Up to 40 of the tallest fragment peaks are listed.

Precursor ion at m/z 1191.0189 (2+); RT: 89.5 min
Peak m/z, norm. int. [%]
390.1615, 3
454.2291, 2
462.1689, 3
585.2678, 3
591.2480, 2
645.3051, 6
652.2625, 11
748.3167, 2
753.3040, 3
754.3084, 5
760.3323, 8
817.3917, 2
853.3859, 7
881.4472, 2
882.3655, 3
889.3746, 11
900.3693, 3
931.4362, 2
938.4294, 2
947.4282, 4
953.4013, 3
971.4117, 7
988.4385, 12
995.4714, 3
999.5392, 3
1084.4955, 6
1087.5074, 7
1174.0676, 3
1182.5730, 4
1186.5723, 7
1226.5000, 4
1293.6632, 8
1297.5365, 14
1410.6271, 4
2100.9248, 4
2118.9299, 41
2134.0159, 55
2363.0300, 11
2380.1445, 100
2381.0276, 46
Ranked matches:
  DFPEYTFAIADEEDYADELK (confidence 90%)
PTMs: none
Formula: C108H149N21O40
Theoretical neutral mass: 2380.0271 Da
Mass error: -1.6 ppm
Cleavages seen: 8 of 19
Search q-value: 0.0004
Precursor neutral mass: 2380.023 Da
Peaks accounted for: 390.1615: int(PEY) | 652.2625: b5 | 753.3040: b6 | 853.3859: y7 | 882.3655: b7-H2O | 900.3693: b7 | 953.4013: b8-H2O | 971.4117: b8 | 1084.4955: b9 | 1226.5000: y10 | 1297.5365: y11 | 1410.6271: y12 | 2100.9248: y18-H2O | 2118.9299: y18 | 2381.0276: precursor
Another precursor seems to contribute: FVPLDQMYSLVVVEDNQNNR, 2+, precursor 1190.58. Ions: 645.3051: y5 | 760.3323: y6 | 889.3746: y7 | 988.4385: y8 | 1087.5074: y9 | 1186.5723: y10 | 2134.0159: y18

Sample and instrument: Protease for the digest: trypsin. Mass spectrometer used: timsTOF Pro.